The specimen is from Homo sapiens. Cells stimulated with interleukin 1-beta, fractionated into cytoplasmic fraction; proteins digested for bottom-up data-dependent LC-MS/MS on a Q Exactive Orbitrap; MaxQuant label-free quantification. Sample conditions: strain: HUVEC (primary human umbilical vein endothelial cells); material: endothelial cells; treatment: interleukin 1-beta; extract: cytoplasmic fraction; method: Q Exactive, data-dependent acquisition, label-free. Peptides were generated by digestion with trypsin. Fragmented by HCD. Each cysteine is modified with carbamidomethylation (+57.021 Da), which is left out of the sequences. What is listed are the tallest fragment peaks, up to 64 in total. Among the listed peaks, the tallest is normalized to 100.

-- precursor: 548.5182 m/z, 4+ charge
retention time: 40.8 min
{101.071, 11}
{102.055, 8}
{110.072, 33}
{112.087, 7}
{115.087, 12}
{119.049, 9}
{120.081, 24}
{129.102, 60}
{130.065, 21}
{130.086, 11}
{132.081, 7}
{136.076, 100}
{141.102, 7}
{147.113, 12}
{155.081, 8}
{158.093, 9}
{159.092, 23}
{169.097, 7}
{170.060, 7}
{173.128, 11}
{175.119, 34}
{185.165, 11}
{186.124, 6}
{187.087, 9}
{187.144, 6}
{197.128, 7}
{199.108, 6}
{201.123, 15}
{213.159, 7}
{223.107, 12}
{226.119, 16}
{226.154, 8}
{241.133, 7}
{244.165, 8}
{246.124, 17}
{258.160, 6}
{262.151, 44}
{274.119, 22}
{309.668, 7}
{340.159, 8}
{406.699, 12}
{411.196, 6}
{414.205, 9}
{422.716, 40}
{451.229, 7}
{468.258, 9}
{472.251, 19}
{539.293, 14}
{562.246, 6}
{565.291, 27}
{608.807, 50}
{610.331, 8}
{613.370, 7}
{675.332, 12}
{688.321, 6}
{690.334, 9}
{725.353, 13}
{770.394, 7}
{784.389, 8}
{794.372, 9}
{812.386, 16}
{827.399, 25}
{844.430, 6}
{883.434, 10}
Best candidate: KPQNAADSYSWVPERAESR
Est. probability: 99%
Protein: Complement component C1q receptor (CD93, Q9NPY3)
Organism: Homo sapiens
Observed mass: 2190.044 Da
Residues the ladder does not order: Q3-N4, P13-E14, R15-E17
Fragment annotation:
| m/z | ion |
|---|---|
| 136.076 | Y immonium |
| 608.807 | y_10 2+ |
| 262.151 | y_2 |
| 422.716 | y_7 2+ |
| 175.119 | y_1 |
| 565.291 | y_9 2+ |
| 827.399 | y_7-NH3 |
| 159.092 | W immonium |
| 274.119 | SW internal |
| 472.251 | y_8 2+ |
| 246.124 | SW-CO internal |
| 812.386 | b_8 |
| 226.119 | b_4-NH3 2+ |
| 539.293 | b_5 |
| 725.353 | b_7 |
| 406.699 | b_8 2+ |
| 223.107 | y_4-NH3 2+ |
| 101.071 | Q immonium |
| 414.205 | y_7-NH3 2+ |
| 690.334 | y_11 2+ |
| 794.372 | b_8-H2O |
| 158.093 | y_1-NH3 |
| 468.258 | b_4 |
| 226.154 | b_2 |
| 102.055 | E immonium |
| 610.331 | b_6 |
| 340.159 | PQN internal |
| 784.389 | a_8 |
| 112.087 | R-NH3 immonium |
| 309.668 | y_5 2+ |
| 451.229 | b_4-NH3 |
| 197.128 | VP internal |
| 169.097 | b_3-NH3 2+ |
| 844.430 | y_7 |
| 688.321 | y_18 3+ |
| 411.196 | PQNA internal |